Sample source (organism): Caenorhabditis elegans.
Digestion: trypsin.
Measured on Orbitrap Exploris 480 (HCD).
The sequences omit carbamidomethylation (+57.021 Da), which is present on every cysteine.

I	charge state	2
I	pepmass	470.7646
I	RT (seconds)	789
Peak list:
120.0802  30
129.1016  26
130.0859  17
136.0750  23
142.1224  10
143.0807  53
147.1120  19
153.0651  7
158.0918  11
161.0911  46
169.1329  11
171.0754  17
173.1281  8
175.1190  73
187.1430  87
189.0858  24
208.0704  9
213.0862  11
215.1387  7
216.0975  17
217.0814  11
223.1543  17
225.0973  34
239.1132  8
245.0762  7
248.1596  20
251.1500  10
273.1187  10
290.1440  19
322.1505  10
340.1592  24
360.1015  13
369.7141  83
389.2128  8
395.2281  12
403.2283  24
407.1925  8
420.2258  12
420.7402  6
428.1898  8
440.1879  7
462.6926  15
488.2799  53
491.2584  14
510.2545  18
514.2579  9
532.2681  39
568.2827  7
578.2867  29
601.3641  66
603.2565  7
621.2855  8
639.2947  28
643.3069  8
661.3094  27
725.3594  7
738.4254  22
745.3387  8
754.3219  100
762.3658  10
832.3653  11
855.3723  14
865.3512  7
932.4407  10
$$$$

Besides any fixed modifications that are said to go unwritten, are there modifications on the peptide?
Nope.

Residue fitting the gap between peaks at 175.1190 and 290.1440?
They sit 115.0250 apart, and that matches aspartate (D) (residue mass 115.0269).

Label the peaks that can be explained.
175.1190 -> y1, 290.1440 -> y2, 389.2128 -> y3, 488.2799 -> y4, 601.3641 -> y5, 738.4254 -> y6, 369.7141 -> y6 2+, 340.1592 -> b3, 158.0918 -> y1-NH3, 273.1187 -> y2-NH3, 322.1505 -> b3-H2O

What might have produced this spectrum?
TTHIVVDR
Estimated confidence: 99%

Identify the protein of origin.
protein-serine/threonine phosphatase (CELE_W04A8.1, A0A8S4Q990), residues 142 to 149.

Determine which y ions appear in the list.
y1, y2, y3, y4, y5 and y6.

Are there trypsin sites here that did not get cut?
Count: 0.